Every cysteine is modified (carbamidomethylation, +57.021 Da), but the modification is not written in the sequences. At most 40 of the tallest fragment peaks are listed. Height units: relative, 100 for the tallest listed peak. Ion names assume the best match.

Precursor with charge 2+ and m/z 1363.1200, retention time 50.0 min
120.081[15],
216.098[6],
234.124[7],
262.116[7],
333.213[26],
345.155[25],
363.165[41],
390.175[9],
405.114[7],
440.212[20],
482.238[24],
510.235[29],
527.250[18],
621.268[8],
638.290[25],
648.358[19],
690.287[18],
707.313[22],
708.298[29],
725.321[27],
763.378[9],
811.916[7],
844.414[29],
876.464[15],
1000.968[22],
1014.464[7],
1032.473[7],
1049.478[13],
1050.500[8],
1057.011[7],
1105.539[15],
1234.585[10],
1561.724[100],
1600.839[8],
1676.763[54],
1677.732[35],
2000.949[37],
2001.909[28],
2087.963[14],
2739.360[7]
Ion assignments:
120.081	imm. F
216.098	internal TN
234.124	internal NF-CO
262.116	internal NF
333.213	y3
345.155	b3-H2O
363.165	b3
390.175	internal NFQ
440.212	internal PNID
482.238	a4
510.235	b4
621.268	b5-NH3
638.290	b5
648.358	y6
707.313	b6-H2O
708.298	b6-NH3
725.321	b6
763.378	y7
876.464	y8
1000.968	y18++
1032.473	b9-NH3
1105.539	y10
1234.585	y11
1561.724	y14
1676.763	y15
2000.949	y18
2087.963	y19
Peptide call: FTNFQSPNIDPTEENDLDDSLSVK (confidence 99%)
Calculated monoisotopic mass: 2724.2402 Da | Precursor mass error: -5.4 ppm | From protein: Aftiphilin (AFTPH, Q6ULP2) | Observed mass: 2724.225 Da | Order not shown by the fragments: F1-N3, P7-I9, P11-E13, N15-D16, D19-L21, S22-K24

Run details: This sample is of Homo sapiens origin. Enzyme used for proteolysis: trypsin. Peptide fragmentation: HCD.